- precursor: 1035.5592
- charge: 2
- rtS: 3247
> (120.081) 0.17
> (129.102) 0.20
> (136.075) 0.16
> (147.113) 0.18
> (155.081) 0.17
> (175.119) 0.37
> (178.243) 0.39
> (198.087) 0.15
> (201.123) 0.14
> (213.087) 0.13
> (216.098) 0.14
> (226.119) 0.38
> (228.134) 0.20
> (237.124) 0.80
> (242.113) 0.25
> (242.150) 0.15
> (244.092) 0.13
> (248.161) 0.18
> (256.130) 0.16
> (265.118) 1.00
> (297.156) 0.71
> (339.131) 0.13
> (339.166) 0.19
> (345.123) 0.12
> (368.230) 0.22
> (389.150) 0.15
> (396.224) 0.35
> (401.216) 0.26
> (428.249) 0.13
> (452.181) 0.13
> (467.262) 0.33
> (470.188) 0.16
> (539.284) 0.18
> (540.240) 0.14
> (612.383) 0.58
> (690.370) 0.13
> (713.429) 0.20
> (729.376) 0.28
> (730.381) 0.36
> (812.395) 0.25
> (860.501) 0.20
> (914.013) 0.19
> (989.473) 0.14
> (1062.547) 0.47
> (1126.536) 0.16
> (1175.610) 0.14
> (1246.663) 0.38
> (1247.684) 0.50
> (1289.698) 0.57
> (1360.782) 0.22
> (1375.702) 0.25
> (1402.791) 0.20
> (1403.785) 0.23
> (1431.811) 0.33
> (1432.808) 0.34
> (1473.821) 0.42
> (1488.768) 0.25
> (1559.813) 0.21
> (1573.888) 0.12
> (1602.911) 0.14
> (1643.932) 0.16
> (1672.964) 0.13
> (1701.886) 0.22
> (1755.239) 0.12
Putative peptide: SNPGAAVAIGK[Carboxymethyl]WFTPGLGLR (0.40)
Fragment ions:
- y6, 612.383
- y11, 1289.698
- y13, 1473.821
- y1, 175.119
- y12+i, 1403.785
- y8, 860.501
- y12, 1402.791
- y7, 713.429
- imm. F, 120.081
- y15, 1643.932
- b4-NH3, 339.131

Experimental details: The origin of the sample is Prevotella intermedia ATCC 25611 = DSM 20706. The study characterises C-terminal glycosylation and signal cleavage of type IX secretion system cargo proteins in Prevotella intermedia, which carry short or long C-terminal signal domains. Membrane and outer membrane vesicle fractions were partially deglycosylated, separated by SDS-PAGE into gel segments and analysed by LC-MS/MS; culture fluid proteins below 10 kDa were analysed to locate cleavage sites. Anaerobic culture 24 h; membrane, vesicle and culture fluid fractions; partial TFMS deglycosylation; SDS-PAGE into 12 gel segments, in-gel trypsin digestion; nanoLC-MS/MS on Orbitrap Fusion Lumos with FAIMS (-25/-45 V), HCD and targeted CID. Recorded for this sample: strain: ATCC 25611; medium: brain-heart infusion and tryptic soy broth with hemin, vitamin K and cysteine; time: 24 h growth. The peptides come from proteins digested with trypsin. The mass spectrometer was Orbitrap Fusion Lumos.